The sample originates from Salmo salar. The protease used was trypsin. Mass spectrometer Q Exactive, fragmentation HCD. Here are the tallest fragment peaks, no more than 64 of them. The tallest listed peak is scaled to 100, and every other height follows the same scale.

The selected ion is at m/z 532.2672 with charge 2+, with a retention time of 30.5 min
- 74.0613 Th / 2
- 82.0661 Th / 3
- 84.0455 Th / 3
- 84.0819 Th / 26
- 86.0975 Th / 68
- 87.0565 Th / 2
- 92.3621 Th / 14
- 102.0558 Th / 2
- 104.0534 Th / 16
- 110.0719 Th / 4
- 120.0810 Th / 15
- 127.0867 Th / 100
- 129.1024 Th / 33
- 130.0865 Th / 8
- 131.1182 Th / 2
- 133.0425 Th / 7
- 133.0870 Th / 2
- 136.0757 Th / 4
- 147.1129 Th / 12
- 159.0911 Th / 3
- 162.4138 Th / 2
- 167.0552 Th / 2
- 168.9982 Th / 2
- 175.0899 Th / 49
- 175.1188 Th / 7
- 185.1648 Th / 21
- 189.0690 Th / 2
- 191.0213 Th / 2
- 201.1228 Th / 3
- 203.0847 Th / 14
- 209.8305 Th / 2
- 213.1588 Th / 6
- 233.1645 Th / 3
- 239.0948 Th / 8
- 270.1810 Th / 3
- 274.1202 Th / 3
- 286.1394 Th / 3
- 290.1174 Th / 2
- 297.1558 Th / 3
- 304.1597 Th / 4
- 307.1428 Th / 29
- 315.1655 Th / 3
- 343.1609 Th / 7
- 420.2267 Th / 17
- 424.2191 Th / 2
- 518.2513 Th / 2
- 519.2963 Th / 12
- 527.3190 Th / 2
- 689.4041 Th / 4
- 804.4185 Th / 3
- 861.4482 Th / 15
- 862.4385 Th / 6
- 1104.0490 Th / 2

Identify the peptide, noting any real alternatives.
AMGDGIVLC[+57.0215]K (high, 99%)

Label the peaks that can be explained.
147.1129 = y1 | 307.1428 = y2 | 420.2267 = y3 | 519.2963 = y4 | 689.4041 = y6 | 861.4482 = y8 | 203.0847 = b2 | 129.1024 = y1-H2O | 130.0865 = y1-NH3 | 290.1174 = y2-NH3 | 175.0899 = a2 | 185.1648 = int(IV-CO) | 189.0690 = int(MG) | 213.1588 = int(IV) | 270.1810 = int(GIV) | 274.1202 = int(LC[+57.0215]) | 286.1394 = int(DGI) | 343.1609 = int(GDGI) | 84.0819 = imm. K-NH3 | 86.0975 = imm. L/I | 104.0534 = imm. M | 133.0425 = imm. C(cam)

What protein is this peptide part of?
Plastin-3 (LOC106603334, A0A1S3RKM1), residues 151 to 160.

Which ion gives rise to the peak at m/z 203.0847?
m/z 203.0847 represents b2, namely the first 2 residues (AM), charge 1+.